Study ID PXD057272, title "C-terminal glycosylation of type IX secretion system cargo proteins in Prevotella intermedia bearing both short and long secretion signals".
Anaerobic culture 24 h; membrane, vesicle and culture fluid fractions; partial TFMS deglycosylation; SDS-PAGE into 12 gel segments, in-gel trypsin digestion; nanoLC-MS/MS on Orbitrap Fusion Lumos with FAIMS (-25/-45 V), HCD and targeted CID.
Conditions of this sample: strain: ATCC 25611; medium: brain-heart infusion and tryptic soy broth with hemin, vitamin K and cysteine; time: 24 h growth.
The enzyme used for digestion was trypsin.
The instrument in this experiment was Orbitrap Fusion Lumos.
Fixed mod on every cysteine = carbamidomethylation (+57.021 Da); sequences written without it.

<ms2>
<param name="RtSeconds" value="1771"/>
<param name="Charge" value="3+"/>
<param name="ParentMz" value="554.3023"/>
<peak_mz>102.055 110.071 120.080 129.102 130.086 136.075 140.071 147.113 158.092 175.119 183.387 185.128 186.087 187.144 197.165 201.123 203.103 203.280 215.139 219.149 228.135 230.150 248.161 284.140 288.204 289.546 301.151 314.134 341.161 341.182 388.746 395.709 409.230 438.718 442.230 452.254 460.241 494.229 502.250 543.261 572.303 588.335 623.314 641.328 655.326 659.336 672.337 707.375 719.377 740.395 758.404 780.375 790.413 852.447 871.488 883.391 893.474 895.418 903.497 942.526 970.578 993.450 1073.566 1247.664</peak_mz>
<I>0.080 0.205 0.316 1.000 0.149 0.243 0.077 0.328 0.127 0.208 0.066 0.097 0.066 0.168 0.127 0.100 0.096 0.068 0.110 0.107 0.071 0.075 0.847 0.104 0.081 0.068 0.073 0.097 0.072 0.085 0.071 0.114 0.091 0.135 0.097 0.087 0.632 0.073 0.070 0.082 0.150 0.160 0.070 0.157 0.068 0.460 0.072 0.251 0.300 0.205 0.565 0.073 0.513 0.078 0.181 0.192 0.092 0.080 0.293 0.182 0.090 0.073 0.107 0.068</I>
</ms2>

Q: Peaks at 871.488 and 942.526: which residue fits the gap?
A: Between the peaks lies a gap of 71.038, matching alanine (A), for which the residue mass is 71.037.

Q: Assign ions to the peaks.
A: 129.102 (y1-H2O+), 248.161 (y2+), 460.241 (y4+), 758.404 (b8+), 790.413 (y7+), 659.336 (b7+), 147.113 (y1+), 719.377 (y6+), 903.497 (y8+), 707.375 (b14++), 740.395 (b8-H2O+), 942.526 (b10+), 871.488 (b9+), 187.144 (internal LT-CO), 588.335 (y5+), 641.328 (b7-H2O+), 572.303 (b6+), 130.086 (y1-NH3+), 395.709 (y7++), 215.139 (internal LT), 1073.566 (b11+), 314.134 (internal PDT), 185.128 (internal LA), 442.230 (y4-H2O+), 452.254 (y8++), 341.182 (internal KPD), 230.150 (y2-H2O+), 301.151 (b3+), 1247.664 (y12+)

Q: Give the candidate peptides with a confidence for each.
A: KGDLTGSVLAMKPDTK
P(correct): 0.99